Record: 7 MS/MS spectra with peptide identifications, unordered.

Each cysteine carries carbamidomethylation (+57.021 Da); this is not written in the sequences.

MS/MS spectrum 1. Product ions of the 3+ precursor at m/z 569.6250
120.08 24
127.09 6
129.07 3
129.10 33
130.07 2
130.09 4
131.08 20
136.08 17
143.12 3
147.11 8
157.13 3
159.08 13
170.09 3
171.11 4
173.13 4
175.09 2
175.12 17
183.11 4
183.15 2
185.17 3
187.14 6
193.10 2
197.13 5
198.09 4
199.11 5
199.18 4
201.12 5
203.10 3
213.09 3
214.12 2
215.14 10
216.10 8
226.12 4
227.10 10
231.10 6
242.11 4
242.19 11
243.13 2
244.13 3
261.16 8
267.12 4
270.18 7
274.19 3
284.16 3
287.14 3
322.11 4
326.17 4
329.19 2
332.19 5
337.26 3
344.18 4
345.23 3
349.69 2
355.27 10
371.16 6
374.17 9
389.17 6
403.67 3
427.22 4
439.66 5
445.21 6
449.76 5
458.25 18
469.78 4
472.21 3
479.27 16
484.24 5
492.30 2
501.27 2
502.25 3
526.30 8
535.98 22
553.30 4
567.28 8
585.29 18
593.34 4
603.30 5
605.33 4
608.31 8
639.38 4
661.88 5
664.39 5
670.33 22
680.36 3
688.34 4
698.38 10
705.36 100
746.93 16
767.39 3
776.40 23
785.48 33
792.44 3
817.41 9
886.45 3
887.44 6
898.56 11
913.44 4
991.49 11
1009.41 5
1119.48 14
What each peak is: imm(F) = 120.08, y1-H2O = 129.10, y1-NH3 = 130.09, y2^2 = 131.08, y1 = 147.11, b2 = 159.08, b3-H2O = 242.11, y2-NH3 = 244.13, y2 = 261.16, int(SQA) = 287.14, y3 = 332.19, y6-H2O^2 = 344.18, b4-H2O = 371.16, int(PEF) = 374.17, b4 = 389.17, int(APEF) = 445.21, y4 = 479.27, b5-H2O = 484.24, b5 = 502.25, b6-H2O = 585.29, b6 = 603.30, y5 = 608.31, y6-NH3 = 688.34, b7-H2O = 698.38, y6 = 705.36, y7 = 776.40, y8-H2O = 886.45, y8-NH3 = 887.44, y9 = 991.49
ID: SATEITLSQAPEFANK - very high

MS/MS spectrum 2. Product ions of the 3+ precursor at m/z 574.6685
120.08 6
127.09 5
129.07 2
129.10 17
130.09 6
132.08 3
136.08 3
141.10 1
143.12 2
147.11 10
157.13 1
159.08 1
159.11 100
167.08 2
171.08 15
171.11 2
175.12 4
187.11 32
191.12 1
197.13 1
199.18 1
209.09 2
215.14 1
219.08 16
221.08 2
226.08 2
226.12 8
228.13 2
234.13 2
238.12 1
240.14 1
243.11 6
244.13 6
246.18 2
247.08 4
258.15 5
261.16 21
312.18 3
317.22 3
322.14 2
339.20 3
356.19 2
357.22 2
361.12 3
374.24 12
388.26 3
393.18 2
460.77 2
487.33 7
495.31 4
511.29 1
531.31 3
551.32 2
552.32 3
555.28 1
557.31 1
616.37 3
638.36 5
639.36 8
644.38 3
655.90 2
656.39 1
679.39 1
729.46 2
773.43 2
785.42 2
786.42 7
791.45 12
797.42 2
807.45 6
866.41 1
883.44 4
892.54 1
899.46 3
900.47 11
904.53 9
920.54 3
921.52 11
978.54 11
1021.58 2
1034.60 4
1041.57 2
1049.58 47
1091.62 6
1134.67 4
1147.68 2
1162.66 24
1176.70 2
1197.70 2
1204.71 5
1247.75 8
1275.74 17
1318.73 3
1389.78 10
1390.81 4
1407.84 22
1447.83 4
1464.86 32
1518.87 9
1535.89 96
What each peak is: int(AG) = 129.07, y1-H2O = 129.10, y1-NH3 = 130.09, int(VA-CO) = 143.12, y1 = 147.11, a2 = 159.11, int(VA) = 171.11, b2 = 187.11, int(AGP) = 226.12, int(LN) = 228.13, b3-H2O = 240.14, y2-NH3 = 244.13, b3 = 258.15, y2 = 261.16, int(AGPL) = 339.20, y3-NH3 = 357.22, y3 = 374.24, y4 = 487.33, int(PSQLE) = 555.28, y5 = 616.37, y11^2 = 655.90, int(PLRPSQ) = 679.39, y6 = 729.46, y10 = 1197.70, y12-NH3 = 1390.81, y12 = 1407.84, y13-NH3 = 1447.83, y13 = 1464.86, y14-NH3 = 1518.87, y14 = 1535.89
ID: SVAGPLRPSQLEILNK - very high

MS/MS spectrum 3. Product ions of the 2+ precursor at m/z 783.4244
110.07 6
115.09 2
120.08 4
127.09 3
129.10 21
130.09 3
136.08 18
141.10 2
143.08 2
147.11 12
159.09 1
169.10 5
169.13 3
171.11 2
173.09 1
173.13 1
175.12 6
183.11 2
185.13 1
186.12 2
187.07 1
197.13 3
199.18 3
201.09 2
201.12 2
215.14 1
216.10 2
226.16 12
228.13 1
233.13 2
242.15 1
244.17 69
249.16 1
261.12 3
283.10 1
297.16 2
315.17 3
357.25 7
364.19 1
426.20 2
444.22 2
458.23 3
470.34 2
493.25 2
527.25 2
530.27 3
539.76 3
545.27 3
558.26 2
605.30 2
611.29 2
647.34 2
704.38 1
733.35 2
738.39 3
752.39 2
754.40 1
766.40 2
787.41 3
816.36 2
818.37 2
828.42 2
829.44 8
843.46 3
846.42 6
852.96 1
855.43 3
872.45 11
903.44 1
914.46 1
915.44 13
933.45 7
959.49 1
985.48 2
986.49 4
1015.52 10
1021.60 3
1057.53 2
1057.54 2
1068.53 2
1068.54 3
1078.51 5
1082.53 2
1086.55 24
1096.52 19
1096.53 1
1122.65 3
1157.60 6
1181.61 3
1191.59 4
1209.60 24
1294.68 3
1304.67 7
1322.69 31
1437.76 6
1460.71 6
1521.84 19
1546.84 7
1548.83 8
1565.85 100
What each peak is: y1-H2O = 129.10, y1-NH3 = 130.09, imm(Y) = 136.08, y1 = 147.11, b2-NH3 = 169.10, int(LS-CO) = 173.13, int(LS-H2O) = 183.11, b2 = 186.12, int(GE) = 187.07, int(TL-H2O) = 197.13, int(LS) = 201.12, int(TL) = 215.14, y2-H2O = 226.16, y2 = 244.17, b3-H2O = 297.16, b3 = 315.17, y3 = 357.25, int(LSY) = 364.19, b4-H2O = 426.20, b4 = 444.22, b9-H2O^2 = 458.23, y4 = 470.34, b5-H2O = 527.25, b10-H2O^2 = 539.76, b11^2 = 605.30, b7 = 733.35, b8-H2O = 828.42, b8 = 846.42, b9-H2O = 915.44, b9 = 933.45, y9 = 1021.60, a10 = 1068.53, b10-H2O = 1078.51, b10 = 1096.52, y10 = 1122.65, a11 = 1181.61, b11-H2O = 1191.59, b11 = 1209.60, b12-H2O = 1304.67, b12 = 1322.69, y13 = 1437.76, precursor = 1565.85
ID: KGEETSTLSYLLPK - very high

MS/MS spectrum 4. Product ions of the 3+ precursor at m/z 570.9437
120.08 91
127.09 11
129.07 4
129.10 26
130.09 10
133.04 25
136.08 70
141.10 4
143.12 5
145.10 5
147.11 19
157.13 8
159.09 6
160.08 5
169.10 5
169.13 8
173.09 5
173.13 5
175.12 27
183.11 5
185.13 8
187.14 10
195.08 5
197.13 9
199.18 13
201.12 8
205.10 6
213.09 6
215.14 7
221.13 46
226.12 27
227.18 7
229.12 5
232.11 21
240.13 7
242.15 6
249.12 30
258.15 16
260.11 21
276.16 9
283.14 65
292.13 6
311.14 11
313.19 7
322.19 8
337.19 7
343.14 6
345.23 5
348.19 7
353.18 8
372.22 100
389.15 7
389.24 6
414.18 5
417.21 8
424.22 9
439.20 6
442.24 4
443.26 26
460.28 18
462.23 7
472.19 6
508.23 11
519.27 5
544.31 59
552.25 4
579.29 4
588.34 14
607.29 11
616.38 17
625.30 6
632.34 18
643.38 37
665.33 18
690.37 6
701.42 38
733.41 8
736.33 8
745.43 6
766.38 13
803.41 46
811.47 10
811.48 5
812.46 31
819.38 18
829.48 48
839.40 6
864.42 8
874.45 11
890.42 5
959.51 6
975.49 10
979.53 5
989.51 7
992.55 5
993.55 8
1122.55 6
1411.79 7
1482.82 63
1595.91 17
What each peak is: imm(F) = 120.08, y1-H2O = 129.10, y1-NH3 = 130.09, imm(C(cam)) = 133.04, y1 = 147.11, a2 = 221.13, b2 = 249.12, y2-NH3 = 258.15, y6-H2O^2 = 313.19, b3 = 348.19, y3 = 372.22, int(CVE) = 389.15, y4 = 443.26, b4 = 508.23, y5 = 544.31, b5 = 607.29, y6 = 643.38, b6 = 736.33, y7 = 803.41, b7-H2O = 819.38, y8 = 874.45, y9 = 975.49
ID: TFVCVETACVTAPQK - very high

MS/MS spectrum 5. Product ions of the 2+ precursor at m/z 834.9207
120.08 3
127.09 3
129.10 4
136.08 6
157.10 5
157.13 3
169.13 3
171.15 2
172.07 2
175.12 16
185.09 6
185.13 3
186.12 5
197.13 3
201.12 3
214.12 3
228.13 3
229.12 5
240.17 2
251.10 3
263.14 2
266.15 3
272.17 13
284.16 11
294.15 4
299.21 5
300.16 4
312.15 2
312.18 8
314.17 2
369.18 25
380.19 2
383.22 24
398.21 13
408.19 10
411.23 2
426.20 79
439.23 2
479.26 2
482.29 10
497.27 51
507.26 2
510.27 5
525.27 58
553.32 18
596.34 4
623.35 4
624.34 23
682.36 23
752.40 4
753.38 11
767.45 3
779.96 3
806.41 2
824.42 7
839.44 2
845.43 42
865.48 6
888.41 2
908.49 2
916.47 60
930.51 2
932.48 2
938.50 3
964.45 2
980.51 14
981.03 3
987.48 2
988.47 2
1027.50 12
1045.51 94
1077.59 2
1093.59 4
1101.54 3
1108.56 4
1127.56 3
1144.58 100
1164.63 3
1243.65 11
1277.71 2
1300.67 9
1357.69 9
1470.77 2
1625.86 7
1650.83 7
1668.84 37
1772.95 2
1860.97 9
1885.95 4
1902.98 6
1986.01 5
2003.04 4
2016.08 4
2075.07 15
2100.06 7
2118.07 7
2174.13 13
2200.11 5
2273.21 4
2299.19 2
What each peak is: int(GV-CO) = 129.10, imm(Y) = 136.08, int(GV) = 157.10, y1 = 175.12, int(SL) = 201.12, int(GGV) = 214.12, int(LGG) = 228.13, int(VE) = 229.12, a3 = 284.16, b3-H2O = 294.15, int(VEA) = 300.16, y2 = 312.18, b4 = 369.18, y3 = 383.22, a5 = 398.21, b5-H2O = 408.19, b5 = 426.20, y4 = 482.29, a6 = 497.27, b6-H2O = 507.26, b6 = 525.27, y5 = 553.32, a7 = 596.34, b7 = 624.34, y6 = 682.36, b8 = 753.38, b9-H2O = 806.41, b9 = 824.42, y7 = 845.43, y8 = 916.47, b10 = 987.48, y9-H2O = 1027.50, y9 = 1045.51, y10-NH3 = 1127.56, y10 = 1144.58, y11 = 1243.65, y12 = 1300.67, y14 = 1470.77, precursor = 1668.84
ID: (-17.03)-QSLGGVVEAYEAVAHR - very high

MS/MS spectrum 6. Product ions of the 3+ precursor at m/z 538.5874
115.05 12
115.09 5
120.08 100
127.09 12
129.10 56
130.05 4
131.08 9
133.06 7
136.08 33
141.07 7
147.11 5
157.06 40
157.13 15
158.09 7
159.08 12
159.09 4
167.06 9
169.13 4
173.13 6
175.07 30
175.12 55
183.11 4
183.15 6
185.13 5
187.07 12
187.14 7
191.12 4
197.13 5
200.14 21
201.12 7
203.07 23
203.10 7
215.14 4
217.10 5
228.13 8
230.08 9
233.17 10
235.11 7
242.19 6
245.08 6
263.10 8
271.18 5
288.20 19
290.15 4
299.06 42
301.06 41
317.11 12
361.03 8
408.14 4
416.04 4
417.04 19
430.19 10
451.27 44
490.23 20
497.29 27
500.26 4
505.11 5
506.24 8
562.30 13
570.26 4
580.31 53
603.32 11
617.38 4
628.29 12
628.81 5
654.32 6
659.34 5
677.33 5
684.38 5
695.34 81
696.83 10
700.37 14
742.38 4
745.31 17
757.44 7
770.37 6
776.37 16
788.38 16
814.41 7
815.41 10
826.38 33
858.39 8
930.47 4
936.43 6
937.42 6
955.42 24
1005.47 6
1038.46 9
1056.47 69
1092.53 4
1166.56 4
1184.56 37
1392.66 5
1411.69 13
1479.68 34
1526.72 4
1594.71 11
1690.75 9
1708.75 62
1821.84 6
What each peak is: imm(Y) = 136.08, y1-NH3 = 158.09, a2 = 175.07, y1 = 175.12, int(NL-CO) = 200.14, b2 = 203.07, int(NL) = 228.13, int(DN) = 230.08, int(LK) = 242.19, int(DE) = 245.08, y2-NH3 = 271.18, y2 = 288.20, b3 = 317.11, int(DEY) = 408.14, b4 = 430.19, y3 = 451.27, y4-H2O = 562.30, y4 = 580.31, b6 = 659.34, y5-H2O = 677.33, y5 = 695.34, b7-H2O = 770.37, b7 = 788.38, y6 = 826.38, y7 = 955.42, y8-H2O = 1038.46, y8 = 1056.47, y9-H2O = 1166.56, y9 = 1184.56, y11 = 1411.69, y12 = 1526.72
ID: SDNLKTEMDEYIR - very high

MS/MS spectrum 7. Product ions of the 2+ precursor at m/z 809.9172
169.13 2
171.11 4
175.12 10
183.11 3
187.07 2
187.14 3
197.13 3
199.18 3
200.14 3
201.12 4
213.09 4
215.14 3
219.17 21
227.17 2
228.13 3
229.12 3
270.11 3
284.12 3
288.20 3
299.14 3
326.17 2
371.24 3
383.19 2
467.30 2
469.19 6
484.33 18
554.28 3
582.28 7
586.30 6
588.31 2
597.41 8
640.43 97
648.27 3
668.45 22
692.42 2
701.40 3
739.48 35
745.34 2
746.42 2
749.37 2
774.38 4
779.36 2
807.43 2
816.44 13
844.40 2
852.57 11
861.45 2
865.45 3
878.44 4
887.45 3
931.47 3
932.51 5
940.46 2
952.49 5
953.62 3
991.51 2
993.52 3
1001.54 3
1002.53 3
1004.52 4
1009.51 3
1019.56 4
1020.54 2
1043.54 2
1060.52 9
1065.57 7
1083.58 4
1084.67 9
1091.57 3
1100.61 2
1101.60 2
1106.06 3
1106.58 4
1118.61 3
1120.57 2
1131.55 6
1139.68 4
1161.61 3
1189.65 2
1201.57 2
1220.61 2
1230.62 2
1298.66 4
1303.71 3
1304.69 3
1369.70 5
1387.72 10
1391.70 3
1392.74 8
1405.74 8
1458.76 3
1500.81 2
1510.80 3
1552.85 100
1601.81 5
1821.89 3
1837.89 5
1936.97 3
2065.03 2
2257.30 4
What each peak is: y1 = 175.12, a2 = 200.14, b2 = 228.13, y7 = 865.45, y8 = 952.49, y9 = 1065.57, b11-H2O = 1369.70, b11 = 1387.72, y11 = 1391.70
ID: QVYYLSMEFLIGR - high

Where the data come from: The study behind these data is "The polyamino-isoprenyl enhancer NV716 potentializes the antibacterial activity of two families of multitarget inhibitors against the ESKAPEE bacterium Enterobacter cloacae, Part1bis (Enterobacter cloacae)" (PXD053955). The material is from Enterobacter cloacae. Enzymatic digestion was performed using trypsin. Acquired on Q Exactive Plus. Fragments with a clear isotope pattern were recalculated as singly charged ions.